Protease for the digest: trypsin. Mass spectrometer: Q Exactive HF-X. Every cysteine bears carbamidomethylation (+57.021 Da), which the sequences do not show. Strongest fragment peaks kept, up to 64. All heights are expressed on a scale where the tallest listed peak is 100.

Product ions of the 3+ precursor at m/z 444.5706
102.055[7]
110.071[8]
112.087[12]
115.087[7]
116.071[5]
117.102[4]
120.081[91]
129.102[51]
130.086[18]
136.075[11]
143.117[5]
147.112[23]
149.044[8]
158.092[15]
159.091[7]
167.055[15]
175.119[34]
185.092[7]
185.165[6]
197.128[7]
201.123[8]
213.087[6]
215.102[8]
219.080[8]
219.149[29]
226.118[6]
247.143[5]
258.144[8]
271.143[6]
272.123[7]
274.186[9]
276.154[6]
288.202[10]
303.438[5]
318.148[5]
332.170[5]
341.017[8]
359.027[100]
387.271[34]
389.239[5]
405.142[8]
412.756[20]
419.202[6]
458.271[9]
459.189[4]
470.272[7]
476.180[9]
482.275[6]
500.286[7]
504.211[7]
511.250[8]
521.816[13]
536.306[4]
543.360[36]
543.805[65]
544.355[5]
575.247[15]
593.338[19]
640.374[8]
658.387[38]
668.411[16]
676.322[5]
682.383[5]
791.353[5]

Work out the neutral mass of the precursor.
The neutral mass is 1330.690 Da, from (m/z − 1.00728) × 3.

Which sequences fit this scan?
- M(+15.99)AVDAAVDGVVIR (0.99)

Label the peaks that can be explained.
175.119 y(1); 288.202 y(2); 387.271 y(3); 543.360 y(5); 658.387 y(6); 219.080 b(2); 318.148 b(3); 504.211 b(5); 575.247 b(6); 158.092 y(1)-NH3; 640.374 y(6)-H2O; 511.250 b(6)-CH4SO; 272.123 int VDG; 112.087 immonium R-NH3

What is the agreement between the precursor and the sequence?
Computed m/z 444.5711, giving -1.1 ppm error.

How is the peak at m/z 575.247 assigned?
m/z 575.247 represents b(6), namely the first 6 residues (MAVDAA), charge 1+.

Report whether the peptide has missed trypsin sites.
The peptide contains none.

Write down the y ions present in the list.
y1, y2, y3, y5 and y6.